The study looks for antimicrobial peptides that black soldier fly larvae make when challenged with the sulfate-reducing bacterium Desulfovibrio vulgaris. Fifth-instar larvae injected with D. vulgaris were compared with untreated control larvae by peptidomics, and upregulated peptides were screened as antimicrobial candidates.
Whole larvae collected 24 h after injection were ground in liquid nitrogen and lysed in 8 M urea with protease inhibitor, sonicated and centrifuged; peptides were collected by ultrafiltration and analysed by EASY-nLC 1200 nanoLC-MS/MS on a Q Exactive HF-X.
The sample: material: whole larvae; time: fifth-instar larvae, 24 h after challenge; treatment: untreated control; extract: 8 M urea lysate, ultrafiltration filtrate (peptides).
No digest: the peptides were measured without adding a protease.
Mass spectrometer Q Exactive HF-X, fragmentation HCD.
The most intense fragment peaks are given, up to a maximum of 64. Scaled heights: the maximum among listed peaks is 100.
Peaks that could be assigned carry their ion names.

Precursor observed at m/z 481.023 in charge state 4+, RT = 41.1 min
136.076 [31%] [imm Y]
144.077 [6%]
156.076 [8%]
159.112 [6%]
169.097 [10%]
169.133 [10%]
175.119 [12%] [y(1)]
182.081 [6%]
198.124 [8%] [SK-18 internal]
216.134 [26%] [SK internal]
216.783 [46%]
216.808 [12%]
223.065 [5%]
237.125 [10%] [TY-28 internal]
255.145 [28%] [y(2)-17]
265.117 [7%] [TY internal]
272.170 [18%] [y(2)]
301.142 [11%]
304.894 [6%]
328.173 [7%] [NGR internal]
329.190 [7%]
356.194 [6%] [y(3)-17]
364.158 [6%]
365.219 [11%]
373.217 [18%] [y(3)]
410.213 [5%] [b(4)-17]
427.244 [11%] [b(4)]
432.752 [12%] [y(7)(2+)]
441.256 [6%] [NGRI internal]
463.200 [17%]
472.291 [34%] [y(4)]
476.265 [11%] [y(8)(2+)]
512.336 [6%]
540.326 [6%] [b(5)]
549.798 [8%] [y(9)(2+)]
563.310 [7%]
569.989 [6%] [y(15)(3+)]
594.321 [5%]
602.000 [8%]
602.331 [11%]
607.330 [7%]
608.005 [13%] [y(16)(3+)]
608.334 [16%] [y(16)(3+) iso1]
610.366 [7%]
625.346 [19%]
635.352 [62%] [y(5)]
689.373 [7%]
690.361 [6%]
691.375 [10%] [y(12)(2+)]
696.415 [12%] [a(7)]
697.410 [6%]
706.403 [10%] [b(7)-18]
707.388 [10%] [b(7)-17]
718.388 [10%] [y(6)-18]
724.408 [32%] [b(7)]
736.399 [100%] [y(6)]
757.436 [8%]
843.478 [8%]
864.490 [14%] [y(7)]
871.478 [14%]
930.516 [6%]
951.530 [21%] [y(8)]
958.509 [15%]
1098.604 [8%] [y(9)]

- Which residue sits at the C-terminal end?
  R = arginine.

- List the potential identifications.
  VNGRIPSVFSKTYVTPR - 99%

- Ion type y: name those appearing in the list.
  y1, y2, y3, y4, y5, y6, y7, y8, y9, y12, y15 and y16.

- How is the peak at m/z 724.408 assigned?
  The annotation at m/z 724.408 is b(7), which stands for the first 7 residues (VNGRIPS), charge 1+.

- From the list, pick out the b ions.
  b4, b5 and b7.

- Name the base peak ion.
  That peak, m/z 736.399, is y(6): the last 6 residues (TYVTPR), charge 1+.